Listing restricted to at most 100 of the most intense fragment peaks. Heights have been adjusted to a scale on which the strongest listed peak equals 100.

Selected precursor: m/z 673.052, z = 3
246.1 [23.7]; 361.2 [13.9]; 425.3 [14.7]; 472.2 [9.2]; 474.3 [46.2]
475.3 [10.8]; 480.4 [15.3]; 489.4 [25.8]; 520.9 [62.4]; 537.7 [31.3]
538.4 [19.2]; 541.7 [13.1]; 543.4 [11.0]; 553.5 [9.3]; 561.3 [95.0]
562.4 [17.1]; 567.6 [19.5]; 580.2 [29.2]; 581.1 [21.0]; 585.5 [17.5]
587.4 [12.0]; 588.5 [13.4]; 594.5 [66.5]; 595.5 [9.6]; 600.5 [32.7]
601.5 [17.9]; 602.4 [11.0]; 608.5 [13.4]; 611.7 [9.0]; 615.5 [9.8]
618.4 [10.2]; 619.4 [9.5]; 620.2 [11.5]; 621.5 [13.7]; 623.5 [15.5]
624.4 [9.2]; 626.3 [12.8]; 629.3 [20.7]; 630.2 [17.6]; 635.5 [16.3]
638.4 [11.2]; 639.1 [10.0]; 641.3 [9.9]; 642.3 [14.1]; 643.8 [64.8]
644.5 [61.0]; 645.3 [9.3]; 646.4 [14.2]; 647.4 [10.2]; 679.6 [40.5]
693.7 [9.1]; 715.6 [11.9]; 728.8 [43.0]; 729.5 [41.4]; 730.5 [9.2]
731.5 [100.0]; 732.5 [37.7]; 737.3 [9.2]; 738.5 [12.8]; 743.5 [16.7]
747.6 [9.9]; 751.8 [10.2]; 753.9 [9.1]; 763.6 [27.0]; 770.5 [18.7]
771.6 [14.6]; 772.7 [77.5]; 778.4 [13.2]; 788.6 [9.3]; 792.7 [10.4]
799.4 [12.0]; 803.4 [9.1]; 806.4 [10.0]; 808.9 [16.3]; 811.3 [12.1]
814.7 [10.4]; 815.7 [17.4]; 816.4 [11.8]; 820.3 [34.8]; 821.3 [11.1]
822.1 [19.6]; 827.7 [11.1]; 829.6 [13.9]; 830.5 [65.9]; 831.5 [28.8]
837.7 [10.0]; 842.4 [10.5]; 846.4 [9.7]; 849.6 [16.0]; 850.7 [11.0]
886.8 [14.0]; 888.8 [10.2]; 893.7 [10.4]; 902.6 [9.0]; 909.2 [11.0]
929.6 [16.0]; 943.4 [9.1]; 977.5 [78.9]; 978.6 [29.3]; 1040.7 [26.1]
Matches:
1. ALIHTELAQPLVAVSIDAR (confident, 99%)
Modifications: none | Explained intensity: 47%
Ions assigned:
361.2 y3+
474.3 y4+
561.3 y5+
731.5 y7+
830.5 y8+
1040.7 y10+
520.9 y10++
778.4 b7+
849.6 b8+
425.3 b8++
977.5 b9+
489.4 b9++
537.7 b10++
594.5 b11++
643.8 b12++
679.6 b13++
728.8 b14++
772.7 b15++
886.8 b17++
475.3 y4+ iso1
562.4 y5+ iso1
732.5 y7+ iso1
850.7 b8+ iso1
978.6 b9+ iso1

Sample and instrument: Proteins were cut into peptides with trypsin. The fragment scans are low resolution (about ±0.5 m/z).